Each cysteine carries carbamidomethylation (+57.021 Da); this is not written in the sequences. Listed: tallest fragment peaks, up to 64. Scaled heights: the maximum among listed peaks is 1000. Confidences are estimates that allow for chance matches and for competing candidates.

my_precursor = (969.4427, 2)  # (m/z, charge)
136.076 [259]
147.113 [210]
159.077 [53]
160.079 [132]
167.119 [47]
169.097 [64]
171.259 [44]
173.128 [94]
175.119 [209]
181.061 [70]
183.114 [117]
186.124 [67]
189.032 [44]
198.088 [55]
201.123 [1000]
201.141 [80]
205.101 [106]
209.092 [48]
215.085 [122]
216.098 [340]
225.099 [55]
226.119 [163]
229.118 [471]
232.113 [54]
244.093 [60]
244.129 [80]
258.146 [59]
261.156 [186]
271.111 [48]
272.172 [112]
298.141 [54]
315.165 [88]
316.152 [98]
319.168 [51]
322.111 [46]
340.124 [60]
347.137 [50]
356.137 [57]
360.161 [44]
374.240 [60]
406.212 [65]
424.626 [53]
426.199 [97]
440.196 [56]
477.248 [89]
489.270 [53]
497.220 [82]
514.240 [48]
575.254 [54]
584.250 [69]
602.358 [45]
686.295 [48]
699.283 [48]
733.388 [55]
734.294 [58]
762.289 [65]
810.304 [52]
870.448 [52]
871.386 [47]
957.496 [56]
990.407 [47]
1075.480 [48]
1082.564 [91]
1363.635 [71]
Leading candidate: DLSQMYQDSHMLDLNK [0.99]
Molecular formula: C81H128N22O29S2; Share of listed intensity explained: 57%; Cleavages seen: 11 of 15; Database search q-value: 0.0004; Precursor neutral mass: 1936.871 Da
Fragment assignments:
136.076 [259] (immonium Y)
147.113 [210] (y1)
159.077 [53] (?)
160.079 [132] (?)
167.119 [47] (?)
169.097 [64] (?)
171.259 [44] (?)
173.128 [94] (?)
175.119 [209] (?)
181.061 [70] (?)
183.114 [117] (?)
186.124 [67] (?)
189.032 [44] (?)
198.088 [55] (internal SQ-H2O)
201.123 [1000] (a2)
201.141 [80] (?)
205.101 [106] (?)
209.092 [48] (?)
215.085 [122] (?)
216.098 [340] (internal SQ)
225.099 [55] (internal SH)
226.119 [163] (?)
229.118 [471] (b2)
232.113 [54] (?)
244.093 [60] (internal QD)
244.129 [80] (y2-NH3)
258.146 [59] (?)
261.156 [186] (y2)
271.111 [48] (?)
272.172 [112] (?)
298.141 [54] (b3-H2O)
315.165 [88] (?)
316.152 [98] (b3)
319.168 [51] (?)
322.111 [46] (?)
340.124 [60] (internal DSH)
347.137 [50] (internal SQM)
356.137 [57] (internal SHM)
360.161 [44] (internal MLD)
374.240 [60] (y3)
406.212 [65] (?)
424.626 [53] (?)
426.199 [97] (b4-H2O)
440.196 [56] (?)
477.248 [89] (?)
489.270 [53] (y4)
497.220 [82] (internal HMLD)
514.240 [48] (?)
575.254 [54] (b5)
584.250 [69] (?)
602.358 [45] (y5)
686.295 [48] (?)
699.283 [48] (?)
733.388 [55] (y6)
734.294 [58] (?)
762.289 [65] (?)
810.304 [52] (?)
870.448 [52] (y7)
871.386 [47] (?)
957.496 [56] (y8)
990.407 [47] (?)
1075.480 [48] (?)
1082.564 [91] (?)
1363.635 [71] (y11)

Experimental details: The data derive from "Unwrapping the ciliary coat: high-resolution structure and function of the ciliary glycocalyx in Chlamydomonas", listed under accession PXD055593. The sample was obtained from Chlamydomonas reinhardtii. Isolated cilia lysed in Tris/SDS buffer with sonication, 60 µg protein digested with trypsin and desalted; nano-LC on a 50 cm C18 column, Q Exactive HF, in-source collision-induced dissociation MS/MS for N-glycopeptide identification. Experimental condition: strain: M32; genotype: wild type; material: isolated cilia. The digesting enzyme was trypsin. Run on Q Exactive HF, fragmented with HCD.